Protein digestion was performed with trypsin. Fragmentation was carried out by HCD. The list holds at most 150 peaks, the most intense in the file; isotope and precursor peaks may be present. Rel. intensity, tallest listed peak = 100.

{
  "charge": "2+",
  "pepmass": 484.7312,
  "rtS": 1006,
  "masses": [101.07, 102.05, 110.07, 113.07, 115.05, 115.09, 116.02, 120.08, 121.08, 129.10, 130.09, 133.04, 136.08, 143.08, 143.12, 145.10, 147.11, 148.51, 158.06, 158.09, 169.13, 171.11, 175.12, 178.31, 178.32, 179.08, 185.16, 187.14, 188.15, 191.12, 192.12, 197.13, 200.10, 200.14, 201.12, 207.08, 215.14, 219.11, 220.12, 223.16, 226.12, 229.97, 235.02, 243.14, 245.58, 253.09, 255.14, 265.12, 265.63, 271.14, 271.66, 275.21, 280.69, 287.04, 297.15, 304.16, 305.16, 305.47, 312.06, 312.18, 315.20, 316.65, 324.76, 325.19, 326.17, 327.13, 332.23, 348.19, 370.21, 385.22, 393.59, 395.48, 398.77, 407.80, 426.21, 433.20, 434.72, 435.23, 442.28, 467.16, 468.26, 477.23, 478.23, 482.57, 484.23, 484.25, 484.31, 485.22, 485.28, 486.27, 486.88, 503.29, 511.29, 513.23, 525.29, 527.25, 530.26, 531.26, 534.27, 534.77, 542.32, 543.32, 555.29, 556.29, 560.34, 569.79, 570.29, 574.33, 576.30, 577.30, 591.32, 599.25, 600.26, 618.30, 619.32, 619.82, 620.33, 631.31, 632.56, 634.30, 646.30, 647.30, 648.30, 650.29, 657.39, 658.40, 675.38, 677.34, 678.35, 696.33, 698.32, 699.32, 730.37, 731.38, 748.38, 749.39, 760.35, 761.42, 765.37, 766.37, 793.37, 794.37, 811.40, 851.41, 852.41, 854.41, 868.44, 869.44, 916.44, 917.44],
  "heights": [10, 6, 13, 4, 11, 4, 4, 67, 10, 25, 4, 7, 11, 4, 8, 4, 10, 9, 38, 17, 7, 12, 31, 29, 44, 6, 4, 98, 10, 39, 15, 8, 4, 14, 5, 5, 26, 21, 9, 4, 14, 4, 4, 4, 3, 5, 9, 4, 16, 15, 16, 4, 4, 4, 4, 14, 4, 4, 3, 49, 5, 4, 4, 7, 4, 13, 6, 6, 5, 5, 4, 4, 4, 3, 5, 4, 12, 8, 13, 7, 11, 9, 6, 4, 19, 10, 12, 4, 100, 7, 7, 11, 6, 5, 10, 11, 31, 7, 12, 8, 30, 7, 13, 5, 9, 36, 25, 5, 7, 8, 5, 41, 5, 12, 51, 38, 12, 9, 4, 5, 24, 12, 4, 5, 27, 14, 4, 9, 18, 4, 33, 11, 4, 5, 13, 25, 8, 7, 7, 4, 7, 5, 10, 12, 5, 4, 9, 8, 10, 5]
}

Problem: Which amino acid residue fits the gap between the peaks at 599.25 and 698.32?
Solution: The step is 99.07; valine (V) has residue mass 99.07 and matches it.

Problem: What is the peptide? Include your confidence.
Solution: (carb)-NIVDGDHR, fairly high

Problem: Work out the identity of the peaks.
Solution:
- y1, 175.12
- y2, 312.18
- y5, 599.25
- y6, 698.32
- y7, 811.40
- b1, 158.06
- b2, 271.14
- b3, 370.21
- y1-NH3, 158.09
- a2, 243.14
- immonium H, 110.07
- y5 isotope, 600.26
- y6 isotope, 699.32

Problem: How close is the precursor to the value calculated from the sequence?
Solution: The computed m/z is 484.7309; the error is therefore +0.7 ppm.

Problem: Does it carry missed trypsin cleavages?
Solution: None were missed.